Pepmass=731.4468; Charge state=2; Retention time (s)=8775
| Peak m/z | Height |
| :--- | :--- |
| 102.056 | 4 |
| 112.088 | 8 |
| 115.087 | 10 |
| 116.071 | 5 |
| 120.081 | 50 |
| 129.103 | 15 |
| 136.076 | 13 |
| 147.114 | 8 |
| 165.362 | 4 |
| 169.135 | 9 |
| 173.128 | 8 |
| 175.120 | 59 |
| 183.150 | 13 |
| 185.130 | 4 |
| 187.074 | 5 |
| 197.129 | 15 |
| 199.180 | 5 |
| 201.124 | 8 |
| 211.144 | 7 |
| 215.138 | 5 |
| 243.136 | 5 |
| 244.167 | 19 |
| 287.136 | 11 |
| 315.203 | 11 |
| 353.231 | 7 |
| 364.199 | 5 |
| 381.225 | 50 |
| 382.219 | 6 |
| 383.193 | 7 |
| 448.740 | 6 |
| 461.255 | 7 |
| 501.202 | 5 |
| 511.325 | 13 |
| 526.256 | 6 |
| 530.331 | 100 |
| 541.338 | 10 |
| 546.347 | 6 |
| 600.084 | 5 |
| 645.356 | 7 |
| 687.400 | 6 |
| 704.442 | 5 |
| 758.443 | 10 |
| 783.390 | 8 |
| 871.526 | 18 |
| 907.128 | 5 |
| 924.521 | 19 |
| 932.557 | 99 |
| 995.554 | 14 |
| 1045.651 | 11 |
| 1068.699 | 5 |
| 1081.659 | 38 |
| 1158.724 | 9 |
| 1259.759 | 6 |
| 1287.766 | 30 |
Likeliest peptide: (-17.03)-QLRPILLDLLER
Confidence in the match: almost certain
Modifications: cyclisation to pyroglutamate on the N-terminus
Chemical formula: C67H116N18O18
Cleavages seen: 8 of 11
Protein: Midasin (Mdn1, A2ANY6)
Taxon: Mus musculus
Observed mass: 1460.879 Da
Peak identities: {"102.056": "immonium E", "112.088": "immonium R-NH3", "175.120": "y1", "183.150": "internal PI-CO", "197.129": "a2", "211.144": "internal PI", "215.138": "internal LE-CO", "243.136": "internal LE", "287.136": "y2-NH3", "353.231": "a3", "364.199": "b3-NH3", "381.225": "b3", "461.255": "b4-NH3", "530.331": "y4", "541.338": "y9^2", "645.356": "y5", "704.442": "b6", "758.443": "y6", "871.526": "y7", "932.557": "b8", "1045.651": "b9", "1081.659": "y9", "1158.724": "b10", "1287.766": "b11"}
Another precursor seems to contribute: GVPVAEEVSALFAGELNPVAPK/3 at m/z 732.06, with y1 147.114, y2 244.167, y3 315.203, y5 511.325, y9 924.521, y10 995.554

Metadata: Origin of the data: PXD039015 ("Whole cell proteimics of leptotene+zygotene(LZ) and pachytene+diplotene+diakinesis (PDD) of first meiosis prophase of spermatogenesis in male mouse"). This one is from Mus musculus. enzyme=trypsin. Instrument and fragmentation method: Q Exactive Plus, HCD.